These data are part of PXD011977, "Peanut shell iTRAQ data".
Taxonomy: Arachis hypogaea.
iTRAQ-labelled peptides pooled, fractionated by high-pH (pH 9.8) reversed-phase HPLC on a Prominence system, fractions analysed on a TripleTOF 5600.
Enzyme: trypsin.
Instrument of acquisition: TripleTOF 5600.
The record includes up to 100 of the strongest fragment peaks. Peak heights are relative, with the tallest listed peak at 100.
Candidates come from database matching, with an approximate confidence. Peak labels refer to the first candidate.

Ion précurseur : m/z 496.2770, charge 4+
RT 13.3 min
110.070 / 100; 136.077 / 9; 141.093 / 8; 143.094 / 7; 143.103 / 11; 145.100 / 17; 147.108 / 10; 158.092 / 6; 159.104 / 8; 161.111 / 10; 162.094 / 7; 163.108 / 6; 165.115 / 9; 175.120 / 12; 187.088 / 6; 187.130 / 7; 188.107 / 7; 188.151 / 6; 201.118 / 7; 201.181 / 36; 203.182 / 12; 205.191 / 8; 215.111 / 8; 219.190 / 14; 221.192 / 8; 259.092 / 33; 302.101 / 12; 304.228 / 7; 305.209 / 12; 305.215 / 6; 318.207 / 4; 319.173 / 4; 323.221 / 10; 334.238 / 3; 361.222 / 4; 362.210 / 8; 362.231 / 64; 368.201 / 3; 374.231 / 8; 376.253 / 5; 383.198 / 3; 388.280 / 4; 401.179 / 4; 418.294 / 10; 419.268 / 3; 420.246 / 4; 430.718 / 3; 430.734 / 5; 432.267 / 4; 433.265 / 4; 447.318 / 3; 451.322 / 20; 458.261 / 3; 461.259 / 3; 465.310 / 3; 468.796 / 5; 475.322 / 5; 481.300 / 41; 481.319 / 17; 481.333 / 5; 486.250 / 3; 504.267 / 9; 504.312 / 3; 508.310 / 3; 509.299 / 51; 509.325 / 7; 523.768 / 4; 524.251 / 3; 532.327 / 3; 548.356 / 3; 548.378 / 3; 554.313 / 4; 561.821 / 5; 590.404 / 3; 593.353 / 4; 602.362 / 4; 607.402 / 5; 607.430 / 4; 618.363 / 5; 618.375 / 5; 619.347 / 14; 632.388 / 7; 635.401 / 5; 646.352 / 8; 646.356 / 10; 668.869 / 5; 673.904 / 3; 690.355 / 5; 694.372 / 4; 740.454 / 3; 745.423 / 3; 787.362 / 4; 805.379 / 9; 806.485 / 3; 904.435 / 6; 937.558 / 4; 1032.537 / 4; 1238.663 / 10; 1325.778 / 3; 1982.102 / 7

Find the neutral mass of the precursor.
1981.079 Da [(m/z − 1.00728) × 4].

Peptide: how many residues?
The peptide has 12 residues.

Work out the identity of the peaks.
451.322 -> y1; 607.430 -> y2; 468.796 -> y5++; 561.821 -> y7++; 619.347 -> y8++; 668.869 -> y9++; 362.231 -> b1; 509.299 -> b2; 646.356 -> b3; 745.423 -> b4; 430.734 -> b5++; 523.768 -> b7++; 590.404 -> y2-NH3; 334.238 -> a1; 481.300 -> a2; 618.363 -> a3; 1982.102 -> precursor; 110.070 -> imm H; 305.215 -> cleaved tag

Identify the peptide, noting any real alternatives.
[iTRAQ8plex]-GFHVDADLTDRK[iTRAQ8plex] - firm, 99%

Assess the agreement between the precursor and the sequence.
The mass error is -2.7 ppm, as the calculated m/z is 496.2783.

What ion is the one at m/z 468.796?
m/z 468.796 represents y5++, namely the last 5 residues (LTDRK), charge 2+.

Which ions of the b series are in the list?
b1, b2, b3, b4, b5 and b7.

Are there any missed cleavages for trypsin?
Yes, 1; the enzyme did not cut after R11.